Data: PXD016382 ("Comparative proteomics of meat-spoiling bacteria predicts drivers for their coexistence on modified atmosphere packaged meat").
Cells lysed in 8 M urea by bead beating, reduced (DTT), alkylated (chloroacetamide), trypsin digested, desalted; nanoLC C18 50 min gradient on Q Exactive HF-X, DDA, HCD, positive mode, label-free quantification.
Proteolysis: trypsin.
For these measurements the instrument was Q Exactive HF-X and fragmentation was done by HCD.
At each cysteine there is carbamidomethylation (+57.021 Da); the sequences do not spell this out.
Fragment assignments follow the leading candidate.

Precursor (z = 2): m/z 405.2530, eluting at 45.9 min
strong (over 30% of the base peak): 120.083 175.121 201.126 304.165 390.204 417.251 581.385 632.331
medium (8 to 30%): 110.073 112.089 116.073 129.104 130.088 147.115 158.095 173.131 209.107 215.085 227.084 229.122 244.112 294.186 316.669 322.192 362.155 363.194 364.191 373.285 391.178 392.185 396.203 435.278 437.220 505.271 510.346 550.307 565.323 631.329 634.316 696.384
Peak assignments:
147.115	y1 +K
373.285	y3 +LI
510.346	y4 +H
437.220	b4
550.307	b5 +L
129.104	y1-H2O
130.088	y1-NH3
110.073	imm(H)
Potential peptides:
  ELGHLIK | good
Modified residues: none; Chemical formula: C37H64N10O10; Error: +13.3 ppm; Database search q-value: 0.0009; Organism: Carnobacterium maltaromaticum; Precursor neutral mass: 808.491 Da